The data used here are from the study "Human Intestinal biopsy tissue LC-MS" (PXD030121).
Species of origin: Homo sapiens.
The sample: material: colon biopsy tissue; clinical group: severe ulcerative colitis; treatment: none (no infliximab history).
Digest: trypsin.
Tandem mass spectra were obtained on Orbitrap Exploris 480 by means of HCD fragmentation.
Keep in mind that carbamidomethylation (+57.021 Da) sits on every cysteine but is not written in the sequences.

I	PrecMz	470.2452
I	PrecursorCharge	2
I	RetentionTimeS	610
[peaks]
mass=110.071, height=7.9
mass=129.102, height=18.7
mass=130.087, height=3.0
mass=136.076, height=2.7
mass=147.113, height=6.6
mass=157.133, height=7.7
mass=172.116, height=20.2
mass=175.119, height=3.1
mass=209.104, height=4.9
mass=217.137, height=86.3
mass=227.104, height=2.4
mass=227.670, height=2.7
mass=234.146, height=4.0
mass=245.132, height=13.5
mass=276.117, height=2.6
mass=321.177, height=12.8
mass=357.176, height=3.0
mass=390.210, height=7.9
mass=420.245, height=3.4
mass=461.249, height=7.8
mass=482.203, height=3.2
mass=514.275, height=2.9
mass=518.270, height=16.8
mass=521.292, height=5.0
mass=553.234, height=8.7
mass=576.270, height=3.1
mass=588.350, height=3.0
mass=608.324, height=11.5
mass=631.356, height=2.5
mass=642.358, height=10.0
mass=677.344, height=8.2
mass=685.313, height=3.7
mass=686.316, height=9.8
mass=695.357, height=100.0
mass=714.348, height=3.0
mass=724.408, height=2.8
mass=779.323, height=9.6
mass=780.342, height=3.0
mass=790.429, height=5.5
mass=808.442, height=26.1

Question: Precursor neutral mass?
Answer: Take the m/z, subtract 1.00728, multiply what remains by 2, and you get 938.476 Da.

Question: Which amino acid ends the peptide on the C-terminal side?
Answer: The residue is lysine (K).

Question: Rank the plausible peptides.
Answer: MLSSTVSSK [firm, 99%]

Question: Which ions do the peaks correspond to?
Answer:
129.102 → y1-H2O
130.087 → y1-NH3
147.113 → y1
217.137 → a2
234.146 → y2
245.132 → b2
276.117 → SST internal
321.177 → y3
420.245 → y4
521.292 → y5
608.324 → y6
677.344 → y7-H2O
695.357 → y7
790.429 → y8-H2O
808.442 → y8